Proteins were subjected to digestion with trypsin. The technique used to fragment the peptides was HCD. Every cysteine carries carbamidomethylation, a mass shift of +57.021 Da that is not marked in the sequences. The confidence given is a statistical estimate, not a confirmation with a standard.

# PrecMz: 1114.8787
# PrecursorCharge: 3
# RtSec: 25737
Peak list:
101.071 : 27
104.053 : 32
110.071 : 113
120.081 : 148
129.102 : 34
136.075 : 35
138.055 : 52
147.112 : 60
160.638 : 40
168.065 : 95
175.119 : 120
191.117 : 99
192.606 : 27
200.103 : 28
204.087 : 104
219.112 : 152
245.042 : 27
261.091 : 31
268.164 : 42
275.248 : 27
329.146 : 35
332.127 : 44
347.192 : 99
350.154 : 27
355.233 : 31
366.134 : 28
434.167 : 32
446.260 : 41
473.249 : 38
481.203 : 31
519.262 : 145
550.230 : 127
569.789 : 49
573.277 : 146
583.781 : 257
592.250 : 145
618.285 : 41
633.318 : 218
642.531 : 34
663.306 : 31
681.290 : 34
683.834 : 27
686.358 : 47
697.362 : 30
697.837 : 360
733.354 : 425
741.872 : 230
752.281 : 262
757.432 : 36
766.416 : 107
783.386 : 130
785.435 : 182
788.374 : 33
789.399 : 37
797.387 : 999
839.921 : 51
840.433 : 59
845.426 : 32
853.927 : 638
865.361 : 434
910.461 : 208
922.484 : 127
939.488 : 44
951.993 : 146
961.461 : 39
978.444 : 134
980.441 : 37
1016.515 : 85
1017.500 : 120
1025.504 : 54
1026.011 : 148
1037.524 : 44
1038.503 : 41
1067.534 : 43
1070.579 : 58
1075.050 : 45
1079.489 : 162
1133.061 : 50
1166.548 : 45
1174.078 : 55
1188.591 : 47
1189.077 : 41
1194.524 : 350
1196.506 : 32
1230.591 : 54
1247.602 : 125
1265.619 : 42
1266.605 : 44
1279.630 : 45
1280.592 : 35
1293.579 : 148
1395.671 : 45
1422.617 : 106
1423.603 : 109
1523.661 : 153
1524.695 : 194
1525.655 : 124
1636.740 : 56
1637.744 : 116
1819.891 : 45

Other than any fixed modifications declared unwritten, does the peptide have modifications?
No, nothing to report.

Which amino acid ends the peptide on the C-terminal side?
Residue: arginine (R).

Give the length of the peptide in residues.
Residues: 28.

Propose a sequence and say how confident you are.
RMGIDLVHDEVEAQLLTEVDTILCCQER (99%)

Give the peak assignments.
175.119 = y1; 592.250 = y4; 752.281 = y5; 865.361 = y6; 978.444 = y7; 1079.489 = y8; 1194.524 = y9; 1293.579 = y10; 1422.617 = y11; 1523.661 = y12; 1636.740 = y13; 573.277 = b5; 686.358 = b6; 785.435 = b7; 922.484 = b8; 1037.524 = b9; 519.262 = b9^2+; 1166.548 = b10; 583.781 = b10^2+; 1265.619 = b11; 633.318 = b11^2+; 697.837 = b12^2+; 733.354 = b13^2+; 797.387 = b14^2+; 853.927 = b15^2+; 1819.891 = b16; 910.461 = b16^2+; 1025.504 = b18^2+; 1075.050 = b19^2+; 1247.602 = b11-18; 788.374 = b14-18^2+; 845.426 = b15-17^2+; 951.993 = b17-18^2+; 1016.515 = b18-18^2+; 1174.078 = b21-18^2+; 757.432 = a7; 200.103 = int(AQ); 329.146 = int(EAQ); 355.233 = int(QLL); 481.203 = int(VHDE); 101.071 = Q immonium; 104.053 = M immonium; 110.071 = H immonium